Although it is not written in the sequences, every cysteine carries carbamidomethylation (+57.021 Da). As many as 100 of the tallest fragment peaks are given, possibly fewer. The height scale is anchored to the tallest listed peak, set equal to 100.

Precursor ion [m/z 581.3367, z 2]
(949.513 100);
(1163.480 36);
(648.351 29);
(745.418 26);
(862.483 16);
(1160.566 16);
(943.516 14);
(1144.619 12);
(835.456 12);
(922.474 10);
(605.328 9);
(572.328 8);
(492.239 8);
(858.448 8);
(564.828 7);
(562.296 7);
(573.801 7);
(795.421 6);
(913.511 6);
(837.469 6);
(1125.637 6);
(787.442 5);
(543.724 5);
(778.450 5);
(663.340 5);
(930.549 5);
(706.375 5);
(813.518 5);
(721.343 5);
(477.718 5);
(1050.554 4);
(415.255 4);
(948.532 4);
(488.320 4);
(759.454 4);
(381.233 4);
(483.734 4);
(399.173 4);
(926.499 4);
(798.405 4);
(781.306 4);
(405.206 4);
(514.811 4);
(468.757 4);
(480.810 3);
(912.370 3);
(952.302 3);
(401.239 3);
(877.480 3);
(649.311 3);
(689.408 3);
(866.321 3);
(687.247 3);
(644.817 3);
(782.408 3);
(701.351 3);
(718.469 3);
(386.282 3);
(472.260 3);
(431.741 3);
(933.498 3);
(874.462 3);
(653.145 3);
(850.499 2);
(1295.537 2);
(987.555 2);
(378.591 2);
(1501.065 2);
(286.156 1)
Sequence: IVSTLCK(+86.04)VR
P(correct): 90%
Elemental formula: C50H92N14O15S
Calculated mass: 1160.6587 Da
Precursor error: +0.1 ppm
Explained intensity: 32%
Bonds covered: 6 of 8
Protein: Atypical kinase COQ8A, mitochondrial (Coq8a, Q60936)
Organism: Mus musculus
Order not fixed by the main ion series: I1-V2, K7-V8
Identified fragments: 401.239 b4, 431.741 y6^2, 488.320 y3, 572.328 p-18^2, 648.351 y4, 862.483 y6, 949.513 y7, 987.555 b8

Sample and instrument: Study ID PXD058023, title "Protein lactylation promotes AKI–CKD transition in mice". Sample source (organism): Mus musculus. Experimental condition: material: kidney. Digestion of the proteins employed trypsin. Instrument = timsTOF Pro. The peak lists were processed by MaxQuant, which moves fragments of known charge to their 1+ m/z.